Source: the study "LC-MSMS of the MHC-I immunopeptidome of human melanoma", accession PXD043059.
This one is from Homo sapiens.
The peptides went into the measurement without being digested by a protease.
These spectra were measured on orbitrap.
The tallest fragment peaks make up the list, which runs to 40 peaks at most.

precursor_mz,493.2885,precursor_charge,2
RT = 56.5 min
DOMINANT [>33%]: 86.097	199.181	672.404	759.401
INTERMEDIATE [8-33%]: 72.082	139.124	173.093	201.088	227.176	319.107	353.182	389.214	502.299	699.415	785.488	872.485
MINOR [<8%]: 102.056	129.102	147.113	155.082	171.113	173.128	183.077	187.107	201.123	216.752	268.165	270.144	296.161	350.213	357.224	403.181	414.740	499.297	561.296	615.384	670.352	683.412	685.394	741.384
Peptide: EAIGLLGGQK 99%
Modified residues: none
Calculated monoisotopic mass: 984.5604 Da
Intensity explained: 62%
Cleavages seen: 6 of 9
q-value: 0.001
Protein match: Ubiquitin carboxyl-terminal hydrolase 1 (USP1, O94782)
Observed mass: 984.562 Da
Stretches of unproven order: E1-A2, G7-Q9
Fragment ions: Imm-L/I 86.097, a1+ 102.056, y1-H2O+ 129.102, y1+ 147.113, internal IG 171.113, a2+ 173.093, b2-H2O+ 183.077, internal LL-CO 199.181, b2+ 201.088, internal LL 227.176, b3-H2O+ 296.161, b4-H2O+ 353.182, y4+ 389.214, y5+ 502.299, y6+ 615.384, y7+ 672.404, y8+ 785.488